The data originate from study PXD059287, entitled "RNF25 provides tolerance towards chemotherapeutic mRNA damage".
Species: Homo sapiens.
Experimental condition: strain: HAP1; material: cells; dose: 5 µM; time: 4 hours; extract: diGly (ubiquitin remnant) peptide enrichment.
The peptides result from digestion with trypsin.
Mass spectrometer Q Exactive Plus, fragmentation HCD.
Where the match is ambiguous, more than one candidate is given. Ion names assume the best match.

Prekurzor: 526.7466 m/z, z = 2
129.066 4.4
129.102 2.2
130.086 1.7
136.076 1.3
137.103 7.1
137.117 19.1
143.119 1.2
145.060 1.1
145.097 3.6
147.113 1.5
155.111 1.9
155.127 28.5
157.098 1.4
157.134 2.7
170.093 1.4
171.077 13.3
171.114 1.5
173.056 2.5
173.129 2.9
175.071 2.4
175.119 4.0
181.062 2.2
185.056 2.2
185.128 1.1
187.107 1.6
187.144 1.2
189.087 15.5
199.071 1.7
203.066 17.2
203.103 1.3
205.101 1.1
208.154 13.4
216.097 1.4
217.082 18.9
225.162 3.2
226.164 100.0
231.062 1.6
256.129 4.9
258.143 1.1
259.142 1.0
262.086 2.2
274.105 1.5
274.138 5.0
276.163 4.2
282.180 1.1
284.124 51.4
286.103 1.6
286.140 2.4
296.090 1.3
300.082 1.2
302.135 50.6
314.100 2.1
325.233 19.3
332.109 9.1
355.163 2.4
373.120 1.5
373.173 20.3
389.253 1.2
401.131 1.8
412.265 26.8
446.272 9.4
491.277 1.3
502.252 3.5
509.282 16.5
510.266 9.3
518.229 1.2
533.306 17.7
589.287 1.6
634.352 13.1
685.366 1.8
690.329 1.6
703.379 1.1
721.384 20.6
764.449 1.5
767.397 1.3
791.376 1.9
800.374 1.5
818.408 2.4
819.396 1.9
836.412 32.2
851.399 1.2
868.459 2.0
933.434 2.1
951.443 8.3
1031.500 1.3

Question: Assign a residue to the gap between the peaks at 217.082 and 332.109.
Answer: Subtraction gives 115.027, which matches the residue mass of aspartate (D) (115.027).

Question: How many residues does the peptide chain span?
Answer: Number of residues: 10.

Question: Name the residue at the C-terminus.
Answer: Arginine [R].

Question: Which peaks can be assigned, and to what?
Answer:
175.119 y1 +R
276.163 y2 +T
389.253 y3 +L
446.272 y4 +G
533.306 y5 +S
634.352 y6 +T
721.384 y7 +S
836.412 y8 +D
951.443 y9 +D
217.082 b2 +TD
332.109 b3 +D
259.142 y2-NH3
703.379 y7-H2O
818.408 y8-H2O
933.434 y9-H2O
199.071 b2-H2O
314.100 b3-H2O
401.131 b4-H2O
189.087 a2
518.229 precursor-NH3^2
258.143 internal-SGL

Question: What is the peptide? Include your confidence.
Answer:
1. TDDSTSGLTR	99%

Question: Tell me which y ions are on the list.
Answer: y1, y2, y3, y4, y5, y6, y7, y8 and y9.

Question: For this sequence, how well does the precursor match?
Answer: Against the calculated m/z of 526.7464, the error is +0.4 ppm.

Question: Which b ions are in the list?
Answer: b2 and b3.